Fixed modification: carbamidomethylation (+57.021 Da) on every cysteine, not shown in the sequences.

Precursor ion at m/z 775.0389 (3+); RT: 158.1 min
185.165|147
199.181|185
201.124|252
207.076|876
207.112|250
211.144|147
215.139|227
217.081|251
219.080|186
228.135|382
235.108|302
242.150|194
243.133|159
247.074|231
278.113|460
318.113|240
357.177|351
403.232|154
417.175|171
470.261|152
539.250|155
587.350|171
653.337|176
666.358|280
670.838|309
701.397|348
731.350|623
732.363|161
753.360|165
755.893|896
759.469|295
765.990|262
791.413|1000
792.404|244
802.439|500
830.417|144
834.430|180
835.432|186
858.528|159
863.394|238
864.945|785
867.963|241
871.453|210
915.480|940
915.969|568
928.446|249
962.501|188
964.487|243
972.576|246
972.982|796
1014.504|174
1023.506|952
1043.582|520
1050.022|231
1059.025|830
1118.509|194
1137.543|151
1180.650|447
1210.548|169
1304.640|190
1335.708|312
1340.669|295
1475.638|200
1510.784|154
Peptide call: [Carbamyl]-YATDTFAGLCHQLTNALVER, 99%
Modified residues: carbamylation on the N-terminus
Monoisotopic mass: 2322.1063 Da
Bond coverage: 14 of 19
From protein: COP9 signalosome complex subunit 3 (COPS3, Q9UNS2)
Neutral mass: 2322.095 Da
Labelled peaks: 207.076 b1; 215.139 LT internal; 217.081 TD internal; 242.150 QL internal; 278.113 b2; 403.232 y3; 587.350 y5; 670.838 y11^2; 701.397 y6; 755.893 y13^2; 791.413 y14^2; 802.439 y7; 864.945 y15^2; 915.480 y16^2; 972.982 y17^2; 1014.504 y18-H2O^2; 1023.506 y18^2; 1043.582 y9; 1050.022 y19-H2O^2; 1059.025 y19^2; 1180.650 y10; 1340.669 y11; 1510.784 y13

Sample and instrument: The sample material stems from Homo sapiens. Recorded for this sample: run type: fraction series; material: cell lysate tryptic digest; method: 2D SCX-RP UHPLC-MS/MS, long gradients; fraction: SCX 20 mM salt step. The sample was digested using trypsin. Fragmented using HCD.